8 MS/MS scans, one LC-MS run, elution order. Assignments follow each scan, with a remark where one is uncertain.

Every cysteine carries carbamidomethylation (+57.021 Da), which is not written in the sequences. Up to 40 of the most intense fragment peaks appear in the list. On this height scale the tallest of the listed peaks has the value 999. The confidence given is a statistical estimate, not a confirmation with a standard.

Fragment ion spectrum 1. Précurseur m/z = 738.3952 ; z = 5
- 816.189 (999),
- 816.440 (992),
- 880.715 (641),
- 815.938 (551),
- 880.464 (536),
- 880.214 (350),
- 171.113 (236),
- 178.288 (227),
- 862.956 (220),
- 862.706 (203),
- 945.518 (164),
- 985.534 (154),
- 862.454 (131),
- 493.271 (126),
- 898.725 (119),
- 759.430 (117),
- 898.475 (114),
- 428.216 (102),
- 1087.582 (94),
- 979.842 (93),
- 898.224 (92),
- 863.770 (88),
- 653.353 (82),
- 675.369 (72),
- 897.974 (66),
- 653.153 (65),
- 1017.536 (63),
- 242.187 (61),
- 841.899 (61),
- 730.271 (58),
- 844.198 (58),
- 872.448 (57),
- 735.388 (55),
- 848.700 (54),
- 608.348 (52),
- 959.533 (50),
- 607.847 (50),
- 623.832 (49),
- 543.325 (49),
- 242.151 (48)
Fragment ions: none
Ranking: no reliable match

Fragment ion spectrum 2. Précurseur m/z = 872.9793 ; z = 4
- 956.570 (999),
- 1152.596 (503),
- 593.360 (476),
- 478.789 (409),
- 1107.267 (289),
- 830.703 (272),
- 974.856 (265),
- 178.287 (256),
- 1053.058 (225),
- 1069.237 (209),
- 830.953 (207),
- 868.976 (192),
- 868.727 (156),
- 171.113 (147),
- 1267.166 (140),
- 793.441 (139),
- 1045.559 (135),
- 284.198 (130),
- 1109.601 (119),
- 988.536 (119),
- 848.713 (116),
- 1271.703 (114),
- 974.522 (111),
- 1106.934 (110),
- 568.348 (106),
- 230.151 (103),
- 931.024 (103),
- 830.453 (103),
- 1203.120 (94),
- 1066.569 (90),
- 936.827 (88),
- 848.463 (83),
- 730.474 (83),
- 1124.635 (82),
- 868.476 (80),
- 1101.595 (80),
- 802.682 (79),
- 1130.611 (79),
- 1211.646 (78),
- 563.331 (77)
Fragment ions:
171.113 → b2
230.151 → internal-TK
284.198 → b3
478.789 → y8++
568.348 → b6
593.360 → y10++
730.474 → y6
793.441 → y14++
830.453 → y29++++
830.703 → y29++++ isotope
830.953 → y29++++ 2nd isotope
868.476 → prec-H2O++++
868.727 → prec-NH3++++
868.976 → prec-NH3++++ isotope
931.024 → y16++
936.827 → y24+++
956.570 → y8
974.522 → y25+++
974.856 → y25+++ isotope
988.536 → y17++
1045.559 → y27+++
1053.058 → y18++
1066.569 → b19++
1069.237 → y28+++
1106.934 → y29+++
1107.267 → y29+++ isotope
1109.601 → y19++
1124.635 → b11
1130.611 → y30+++
1152.596 → b21++
1203.120 → b22++
1211.646 → y21++
1267.166 → b23++
1271.703 → b12
Ranking:
- VAIANVLKEEGFIEDFKVEGDTKPELE[+14.0157]LTLK 75%

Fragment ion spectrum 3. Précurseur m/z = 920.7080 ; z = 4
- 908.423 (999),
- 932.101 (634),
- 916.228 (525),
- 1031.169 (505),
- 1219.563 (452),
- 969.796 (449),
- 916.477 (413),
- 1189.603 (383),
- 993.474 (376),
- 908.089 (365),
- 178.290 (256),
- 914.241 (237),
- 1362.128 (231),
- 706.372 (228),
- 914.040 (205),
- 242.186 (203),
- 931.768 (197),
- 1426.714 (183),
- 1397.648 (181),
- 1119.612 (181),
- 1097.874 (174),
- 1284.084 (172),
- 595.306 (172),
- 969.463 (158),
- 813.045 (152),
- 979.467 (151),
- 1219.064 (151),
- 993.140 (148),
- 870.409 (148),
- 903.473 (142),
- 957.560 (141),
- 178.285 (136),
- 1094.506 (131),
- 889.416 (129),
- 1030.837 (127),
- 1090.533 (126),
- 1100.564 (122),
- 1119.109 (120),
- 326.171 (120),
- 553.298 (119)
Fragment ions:
326.171 → internal-VEP
889.416 → y22+++
908.423 → y23+++
932.101 → y24+++
957.560 → b10
969.796 → y25+++
993.474 → y26+++
1031.169 → y27+++
1097.874 → y29+++
1219.563 → y20++
1284.084 → y21++
1362.128 → y23++
1397.648 → y24++
Ranking:
- TSSLSILAIAGVEPYQEKPGEEYMN[+0.9840]EAQLAHFR 40%
- TSSLSILAIAGVEPYQ[+0.9840]EKPGEEYMNEAQLAHFR 15%
- TSSLSILAIAGVEPYQEKPGEEYMNEAQ[+0.9840]LAHFR 15%
Positional isomers that this scan does not fully resolve.

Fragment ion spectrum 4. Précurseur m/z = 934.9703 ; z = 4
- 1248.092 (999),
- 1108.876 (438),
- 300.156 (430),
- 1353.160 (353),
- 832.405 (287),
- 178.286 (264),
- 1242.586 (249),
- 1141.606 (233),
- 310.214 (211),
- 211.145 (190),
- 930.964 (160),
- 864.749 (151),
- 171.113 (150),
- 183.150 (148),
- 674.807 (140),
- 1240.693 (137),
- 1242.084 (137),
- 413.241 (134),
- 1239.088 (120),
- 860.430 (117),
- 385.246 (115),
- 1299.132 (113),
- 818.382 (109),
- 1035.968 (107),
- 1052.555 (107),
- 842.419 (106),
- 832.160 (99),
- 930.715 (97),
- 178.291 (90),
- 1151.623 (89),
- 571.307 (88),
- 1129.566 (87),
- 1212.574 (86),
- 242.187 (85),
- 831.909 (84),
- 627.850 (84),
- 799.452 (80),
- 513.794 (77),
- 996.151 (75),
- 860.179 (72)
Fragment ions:
171.113 → b2
242.187 → y2-H2O
300.156 → b3
385.246 → a4
413.241 → b4
513.794 → y9++
571.307 → y10++
627.850 → y11++
799.452 → y7
860.179 → y30++++
860.430 → y30++++ isotope
930.715 → prec-NH3++++
930.964 → prec-NH3++++ isotope
1108.876 → y29+++
1141.606 → y10
1242.084 → b22++
1242.586 → b22++ isotope
Ranking:
- VAEIPELHAVSEFIHFACTSEDIN[+0.9840]NLSHALMLK 50%
- VAEIPELHAVSEFIHFACTSEDINN[+0.9840]LSHALMLK 10%
Positional isomers that this scan does not fully resolve.

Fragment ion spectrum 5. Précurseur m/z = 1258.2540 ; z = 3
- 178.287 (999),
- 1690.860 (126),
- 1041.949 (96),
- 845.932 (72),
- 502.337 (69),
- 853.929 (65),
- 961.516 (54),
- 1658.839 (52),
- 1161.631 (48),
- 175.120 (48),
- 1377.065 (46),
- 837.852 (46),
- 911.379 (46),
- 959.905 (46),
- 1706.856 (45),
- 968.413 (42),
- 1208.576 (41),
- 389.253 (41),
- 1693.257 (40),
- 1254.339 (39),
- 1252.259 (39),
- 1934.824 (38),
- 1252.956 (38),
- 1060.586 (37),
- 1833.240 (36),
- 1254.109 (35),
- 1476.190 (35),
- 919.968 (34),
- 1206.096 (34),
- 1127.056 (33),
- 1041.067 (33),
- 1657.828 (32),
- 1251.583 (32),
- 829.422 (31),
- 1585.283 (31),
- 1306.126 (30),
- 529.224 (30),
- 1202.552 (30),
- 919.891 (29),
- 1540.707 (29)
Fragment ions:
175.120 → y1
389.253 → y3
502.337 → y4
837.852 → b15++
845.932 → y15++
911.379 → b16++
961.516 → y8
1060.586 → y9
1161.631 → y10
1690.860 → y15
1693.257 → y29++
1934.824 → b17
Ranking:
- GVMVLDDEDRENEGDM[+15.9949]IFPAETMTVEQMALTIR at M+1 85%
Intensity explained: 24%; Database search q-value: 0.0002; Protein match: 3,4-dihydroxy-2-butanone 4-phosphate synthase (ribB, P0A7J1); Stretches of unproven order: G1-V4, L5-D15, P19-M23, E26-A29, T31-I32

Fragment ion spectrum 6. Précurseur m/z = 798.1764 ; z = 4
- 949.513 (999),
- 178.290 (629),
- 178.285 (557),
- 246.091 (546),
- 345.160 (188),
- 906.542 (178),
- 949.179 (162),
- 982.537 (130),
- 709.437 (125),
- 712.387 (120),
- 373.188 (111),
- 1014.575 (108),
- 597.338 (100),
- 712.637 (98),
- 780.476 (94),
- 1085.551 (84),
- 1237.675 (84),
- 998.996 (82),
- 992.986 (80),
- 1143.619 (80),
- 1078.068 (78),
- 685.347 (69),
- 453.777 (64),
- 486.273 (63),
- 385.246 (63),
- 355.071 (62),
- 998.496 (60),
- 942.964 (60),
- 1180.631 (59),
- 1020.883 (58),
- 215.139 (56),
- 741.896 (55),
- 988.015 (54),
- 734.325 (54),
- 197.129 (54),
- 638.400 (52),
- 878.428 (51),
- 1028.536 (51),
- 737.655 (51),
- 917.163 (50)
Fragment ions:
246.091 → b2
345.160 → b3
373.188 → internal-PFQ
486.273 → internal-PFQL
638.400 → y6
709.437 → y7
780.476 → y8
949.179 → y26+++
1014.575 → y10
1143.619 → y11
1180.631 → y22++
Ranking:
- MNVPFQLADSALDKLFLE[+14.0157]ESFAAGLHALK 20%
- MNVPFQLADSALD[+14.0157]KLFLEESFAAGLHALK 5%
- MNVPFQLAD[+14.0157]SALDKLFLEESFAAGLHALK 5%
Positional isomers that this scan does not fully resolve.

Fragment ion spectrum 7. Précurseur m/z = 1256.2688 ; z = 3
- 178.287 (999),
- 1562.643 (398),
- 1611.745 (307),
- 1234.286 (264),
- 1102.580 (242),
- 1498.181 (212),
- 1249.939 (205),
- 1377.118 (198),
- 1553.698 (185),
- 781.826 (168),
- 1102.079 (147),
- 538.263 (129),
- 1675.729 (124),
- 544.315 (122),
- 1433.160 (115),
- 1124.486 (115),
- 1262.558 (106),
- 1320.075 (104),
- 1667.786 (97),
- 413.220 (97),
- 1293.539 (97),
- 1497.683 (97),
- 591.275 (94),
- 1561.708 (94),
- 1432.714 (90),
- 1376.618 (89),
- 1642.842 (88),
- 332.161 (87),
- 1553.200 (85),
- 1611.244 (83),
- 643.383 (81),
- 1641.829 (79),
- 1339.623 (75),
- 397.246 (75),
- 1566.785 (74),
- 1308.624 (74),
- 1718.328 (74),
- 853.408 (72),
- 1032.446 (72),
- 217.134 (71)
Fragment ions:
217.134 → a2
332.161 → b3
397.246 → internal-PSVL
413.220 → b4-H2O
544.315 → b5
591.275 → y5
643.383 → b6
781.826 → y14++
1102.079 → b19++
1102.580 → b19++ isotope
1124.486 → y20++
1262.558 → y22++
1293.539 → y11
1320.075 → y23++
1376.618 → y24++
1377.118 → y24++ isotope
1433.160 → y25++
1497.683 → y26++
1498.181 → y26++ isotope
1553.200 → y27-NH3++
1553.698 → y27-NH3++ isotope
1561.708 → y27++
1562.643 → y14
1611.244 → y28++
1611.745 → y28++ isotope
1667.786 → y29++
1675.729 → y15
Ranking:
- FPSVLVQELIDYIGQSHYLPGDEALNCDESEAR at M+2 90%
Intensity explained: 62%; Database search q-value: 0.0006; Protein match: RecBCD enzyme subunit RecC (recC, P07648); Stretches of unproven order: F1-S3, Y12-I13, G14-Y18, P20-D22, E23-D28, E29-R33

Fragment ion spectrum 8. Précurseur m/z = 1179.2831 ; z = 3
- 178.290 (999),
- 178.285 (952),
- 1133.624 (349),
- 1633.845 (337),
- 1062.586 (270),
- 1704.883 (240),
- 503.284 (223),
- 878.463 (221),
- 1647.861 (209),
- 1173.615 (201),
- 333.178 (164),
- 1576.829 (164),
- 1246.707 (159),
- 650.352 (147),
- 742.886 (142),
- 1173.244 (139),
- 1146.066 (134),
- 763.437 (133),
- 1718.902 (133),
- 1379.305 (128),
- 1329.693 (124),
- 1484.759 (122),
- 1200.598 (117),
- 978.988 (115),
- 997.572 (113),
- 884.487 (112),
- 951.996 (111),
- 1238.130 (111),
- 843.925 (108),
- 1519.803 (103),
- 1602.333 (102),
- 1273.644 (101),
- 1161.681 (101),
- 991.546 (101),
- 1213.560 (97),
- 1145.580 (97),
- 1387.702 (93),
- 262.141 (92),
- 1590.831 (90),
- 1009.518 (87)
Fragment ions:
262.141 → y2
333.178 → y3
503.284 → y5
650.352 → y6
742.886 → b15++
763.437 → y7
878.463 → y8
884.487 → b9
951.996 → b19++
991.546 → y9
997.572 → b10
1062.586 → y10
1133.624 → y11
1173.615 → prec-NH3+++
1246.707 → y12
1329.693 → b28++
1484.759 → b15
1519.803 → y15
1576.829 → y16
1602.333 → b33++
1633.845 → y17
1704.883 → y18
Ranking:
- KGTEIVANAIADSE[+14.0157]AFSIAGGGDTLAAIDLFGIADK 25%
- KGTEIVANAIAD[+14.0157]SEAFSIAGGGDTLAAIDLFGIADK 10%
Positional isomers that this scan does not fully resolve.

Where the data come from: Species of origin: Escherichia coli. Sample details: fraction: peptide SEC fraction 5. The peptides result from digestion with trypsin. Tandem mass spectra were obtained on Orbitrap Fusion Lumos by means of HCD fragmentation.